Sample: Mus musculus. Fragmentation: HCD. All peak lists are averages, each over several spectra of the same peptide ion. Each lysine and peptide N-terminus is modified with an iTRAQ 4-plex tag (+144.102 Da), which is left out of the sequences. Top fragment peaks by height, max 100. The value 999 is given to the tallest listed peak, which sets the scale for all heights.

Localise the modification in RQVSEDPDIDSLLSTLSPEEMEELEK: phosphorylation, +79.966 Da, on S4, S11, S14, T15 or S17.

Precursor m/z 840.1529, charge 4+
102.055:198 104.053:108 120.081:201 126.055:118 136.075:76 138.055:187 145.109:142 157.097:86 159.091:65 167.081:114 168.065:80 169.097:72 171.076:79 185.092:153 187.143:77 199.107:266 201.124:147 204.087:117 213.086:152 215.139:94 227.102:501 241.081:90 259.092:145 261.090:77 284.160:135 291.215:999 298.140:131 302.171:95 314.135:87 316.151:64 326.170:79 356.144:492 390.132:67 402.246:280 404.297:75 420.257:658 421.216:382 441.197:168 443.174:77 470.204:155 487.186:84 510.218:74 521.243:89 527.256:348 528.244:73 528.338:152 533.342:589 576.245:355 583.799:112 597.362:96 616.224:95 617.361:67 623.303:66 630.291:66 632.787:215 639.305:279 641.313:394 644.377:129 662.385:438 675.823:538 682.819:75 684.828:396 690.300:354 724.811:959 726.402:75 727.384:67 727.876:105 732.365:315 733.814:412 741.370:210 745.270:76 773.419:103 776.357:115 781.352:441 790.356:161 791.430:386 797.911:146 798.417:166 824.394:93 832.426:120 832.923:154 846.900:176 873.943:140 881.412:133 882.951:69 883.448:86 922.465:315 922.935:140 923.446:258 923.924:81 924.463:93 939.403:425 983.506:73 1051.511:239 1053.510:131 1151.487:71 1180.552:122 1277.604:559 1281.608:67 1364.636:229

b8++ at 576.245, b10++ at 690.300 and b6 at 939.403: consistent with S4, not with S11. With the modification on S4 there is a fit to b8++ at 576.245, b11++ at 733.814 and b6 at 939.403; with it on S14 there is not. b8++ at 576.245, b11++ at 733.814 and b6 at 939.403 can be explained by S4 but not by T15. The site is S4: RQVS[Phospho]EDPDIDSLLSTLSPEEMEELEK.

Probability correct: 99%
Annotated peaks:
102.06 immonium E
104.05 immonium M
145.11 cleaved tag
157.10 internal-SP-CO
167.08 internal-SP-H2O
185.09 internal-SP
199.11 internal-PE-CO
201.12 internal-SL
213.09 internal-DP
215.14 b2++
227.10 internal-PE
241.08 internal-EE-H2O
259.09 internal-EE
261.09 internal-EM
284.16 internal-LST-H2O
291.22 y1
298.14 internal-IDS-H2O
302.17 internal-LST
314.14 internal-SPE
316.15 internal-IDS
326.17 internal-PDI
356.14 internal-PEE
390.13 internal-EEM
402.25 y2-H2O
420.26 y2
421.22 b6-H3PO4++
441.20 internal-DPDI
443.17 internal-SPEE
470.20 b6++
487.19 internal-PEEM
510.22 b7-NH3++
527.26 b8-H3PO4++
528.34 b3
533.34 y3
576.25 b8++
583.80 b9-H3PO4++
597.36 b4-H3PO4
616.22 internal-PEEME
632.79 b9++
639.31 y9++
641.31 b10-H3PO4++
644.38 y4-H2O
662.39 y4
682.82 y10++
684.83 b11-H3PO4++
690.30 b10++
724.81 b11-H2O++
726.40 b5-H3PO4
733.81 b11++
741.37 b12-H3PO4++
745.27 internal-PEEMEE
773.42 y5-H2O
781.35 b12-H2O++
790.36 b12++
791.43 y5
797.91 b13-H3PO4++
798.42 b13-H3PO4++ M+1
846.90 b13++
881.41 b14-H2O++
922.47 y6
939.40 b6
1051.51 y7
1053.51 b8-H3PO4
1151.49 b8
1180.55 y8
1277.60 y9
1281.61 b10-H3PO4
1364.64 y10